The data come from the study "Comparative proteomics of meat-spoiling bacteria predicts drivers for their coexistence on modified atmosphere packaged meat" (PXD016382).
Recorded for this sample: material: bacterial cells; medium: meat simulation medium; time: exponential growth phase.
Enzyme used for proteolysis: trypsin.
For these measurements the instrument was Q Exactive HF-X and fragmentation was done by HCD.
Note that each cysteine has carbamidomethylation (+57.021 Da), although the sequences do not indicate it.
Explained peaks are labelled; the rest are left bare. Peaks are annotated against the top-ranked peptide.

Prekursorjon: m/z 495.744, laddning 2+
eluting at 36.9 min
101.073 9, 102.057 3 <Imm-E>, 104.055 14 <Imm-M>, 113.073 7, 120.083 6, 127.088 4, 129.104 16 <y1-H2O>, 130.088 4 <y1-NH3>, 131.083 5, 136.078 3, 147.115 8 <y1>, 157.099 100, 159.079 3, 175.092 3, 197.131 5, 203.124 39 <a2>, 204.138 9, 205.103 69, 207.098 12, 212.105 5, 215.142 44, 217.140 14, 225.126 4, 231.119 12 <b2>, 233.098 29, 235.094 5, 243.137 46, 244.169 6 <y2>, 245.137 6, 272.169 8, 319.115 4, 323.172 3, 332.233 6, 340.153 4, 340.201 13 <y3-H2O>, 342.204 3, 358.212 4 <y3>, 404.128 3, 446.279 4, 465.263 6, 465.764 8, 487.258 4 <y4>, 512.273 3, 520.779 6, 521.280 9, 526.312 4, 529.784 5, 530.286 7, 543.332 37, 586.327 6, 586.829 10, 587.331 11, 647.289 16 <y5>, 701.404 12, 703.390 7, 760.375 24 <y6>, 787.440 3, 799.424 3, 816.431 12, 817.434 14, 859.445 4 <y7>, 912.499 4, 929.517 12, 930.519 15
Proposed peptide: MVICENPK [90%]
PTMs: only the fixed ones
Chemical formula: C41H71N11O13S2
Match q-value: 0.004
Observed mass: 989.473 Da
Termini: one end was not made by the enzyme